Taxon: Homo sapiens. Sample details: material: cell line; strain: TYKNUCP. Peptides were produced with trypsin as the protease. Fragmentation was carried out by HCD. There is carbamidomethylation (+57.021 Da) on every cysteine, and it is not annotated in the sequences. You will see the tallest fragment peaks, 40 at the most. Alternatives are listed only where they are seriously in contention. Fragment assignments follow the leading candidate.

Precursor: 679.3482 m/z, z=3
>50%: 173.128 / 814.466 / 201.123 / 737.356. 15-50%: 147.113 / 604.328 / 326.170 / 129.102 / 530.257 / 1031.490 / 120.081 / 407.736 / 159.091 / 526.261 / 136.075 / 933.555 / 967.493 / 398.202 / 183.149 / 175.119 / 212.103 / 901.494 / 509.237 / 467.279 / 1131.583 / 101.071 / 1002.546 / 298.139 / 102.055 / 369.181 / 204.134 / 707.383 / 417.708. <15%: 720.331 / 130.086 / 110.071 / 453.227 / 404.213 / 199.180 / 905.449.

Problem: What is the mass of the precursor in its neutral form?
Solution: In daltons, 2035.023, from (m/z − 1.00728) × 3.

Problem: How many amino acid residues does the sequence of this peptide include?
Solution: The peptide is 21 residues long.

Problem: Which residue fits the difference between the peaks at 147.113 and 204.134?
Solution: The observed gap, 57.021, agrees with the residue mass of glycine (G), 57.021.

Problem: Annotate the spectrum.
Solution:
147.113  y1
204.134  y2
404.213  y4
604.328  y6
814.466  y8
407.736  y8++
901.494  y9
1002.546  y10
1131.583  y11
398.202  b5
526.261  b6
737.356  b8
905.449  b10
129.102  y1-H2O
130.086  y1-NH3
509.237  b6-NH3
720.331  b8-NH3
173.128  int(IS-CO)
201.123  int(IS)
212.103  int(PN)
298.139  int(PAE)
101.071  Imm-Q
102.055  Imm-E

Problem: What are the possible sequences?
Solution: GPSGVQPNPAETSPISLAEGK (confidence 95%)

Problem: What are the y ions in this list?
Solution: y1, y2, y4, y6, y8, y9, y10 and y11.

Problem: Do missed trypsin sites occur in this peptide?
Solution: No.